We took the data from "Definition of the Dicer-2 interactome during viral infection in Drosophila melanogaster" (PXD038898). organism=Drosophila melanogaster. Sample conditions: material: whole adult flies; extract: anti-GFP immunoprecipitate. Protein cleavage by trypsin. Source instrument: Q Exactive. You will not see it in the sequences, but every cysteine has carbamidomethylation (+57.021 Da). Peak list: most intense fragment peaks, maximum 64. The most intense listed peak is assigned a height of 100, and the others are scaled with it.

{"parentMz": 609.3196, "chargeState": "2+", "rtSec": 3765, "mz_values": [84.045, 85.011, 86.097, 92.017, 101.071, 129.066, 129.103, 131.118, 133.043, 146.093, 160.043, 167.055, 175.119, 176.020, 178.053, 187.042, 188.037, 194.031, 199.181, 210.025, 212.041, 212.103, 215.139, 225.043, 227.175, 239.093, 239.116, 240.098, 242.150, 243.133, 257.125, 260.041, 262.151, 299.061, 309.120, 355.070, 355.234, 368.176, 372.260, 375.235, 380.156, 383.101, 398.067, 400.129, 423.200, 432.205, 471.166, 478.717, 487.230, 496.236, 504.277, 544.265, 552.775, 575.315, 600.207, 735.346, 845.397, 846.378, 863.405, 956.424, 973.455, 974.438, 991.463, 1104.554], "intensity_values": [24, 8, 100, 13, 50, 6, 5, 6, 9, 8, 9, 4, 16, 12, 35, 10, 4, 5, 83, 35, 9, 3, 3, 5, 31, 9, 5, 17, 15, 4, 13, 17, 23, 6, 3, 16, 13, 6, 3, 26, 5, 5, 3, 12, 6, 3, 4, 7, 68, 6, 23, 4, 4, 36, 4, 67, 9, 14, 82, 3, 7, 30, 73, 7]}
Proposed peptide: LLQQCAELSR, probability 99%
Modified residues: only the fixed ones; Molecular formula: C50H88N16O17S; Calculated mass: 1216.6234 Da; Bonds covered: 9 of 9; Measured neutral mass: 1216.625 Da; Order not fixed by the main ion series: none
What each peak is: 84.05 [immonium E-H2O]; 86.10 [immonium L/I]; 101.07 [immonium Q]; 133.04 [immonium C(cam)]; 175.12 [y1]; 199.18 [a2]; 215.14 [int(EL-CO)]; 227.18 [b2]; 242.15 [int(LQ)]; 243.13 [int(EL)]; 257.13 [int(QQ)]; 262.15 [y2]; 355.23 [b3]; 368.18 [y6^2]; 375.24 [y3]; 423.20 [y7-H2O^2]; 432.21 [y7^2]; 487.23 [y8-H2O^2]; 496.24 [y8^2]; 504.28 [y4]; 544.27 [y9-NH3^2]; 552.78 [y9^2]; 575.32 [y5]; 735.35 [y6]; 845.40 [y7-H2O]; 846.38 [y7-NH3]; 863.41 [y7]; 973.46 [y8-H2O]; 974.44 [y8-NH3]; 991.46 [y8]; 1104.55 [y9]